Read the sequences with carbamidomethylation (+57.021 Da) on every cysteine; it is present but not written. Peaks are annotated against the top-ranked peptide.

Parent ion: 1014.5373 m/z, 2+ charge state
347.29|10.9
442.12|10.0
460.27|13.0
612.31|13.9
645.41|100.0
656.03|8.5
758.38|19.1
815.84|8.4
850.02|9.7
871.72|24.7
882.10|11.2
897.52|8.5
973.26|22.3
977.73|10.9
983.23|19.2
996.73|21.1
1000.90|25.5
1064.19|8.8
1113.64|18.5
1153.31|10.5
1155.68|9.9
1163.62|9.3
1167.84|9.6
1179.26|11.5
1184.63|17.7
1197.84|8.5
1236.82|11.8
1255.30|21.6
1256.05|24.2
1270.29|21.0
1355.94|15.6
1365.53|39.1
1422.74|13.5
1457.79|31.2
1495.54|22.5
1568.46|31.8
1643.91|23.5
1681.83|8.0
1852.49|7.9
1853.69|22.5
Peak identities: y3 347.29 | y4 460.27 | y6 645.41 | y7 758.38 | y8 871.72 | y10 1113.64 | y11 1184.63 | y14 1457.79 | y16 1643.91 | b17 1681.83 | y4-18 442.12 | b10-18 897.52 | b15-18 1422.74
Putative peptide: VEGVSVSDAALELLGQIGDR, 0.99
Calculated mass: 2027.0535 Da
Species: Trypanosoma brucei
Measured neutral mass: 2027.060 Da
Order not shown by the fragments: V1-V4, S5-V6, S7-A9, L11-E12, G15-Q16, G18-R20

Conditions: The sample was taken from Trypanosoma brucei. Enzymatic digestion was performed using trypsin. Acquired on LTQ Orbitrap with CID. Fragment m/z values are accurate only to about 0.5.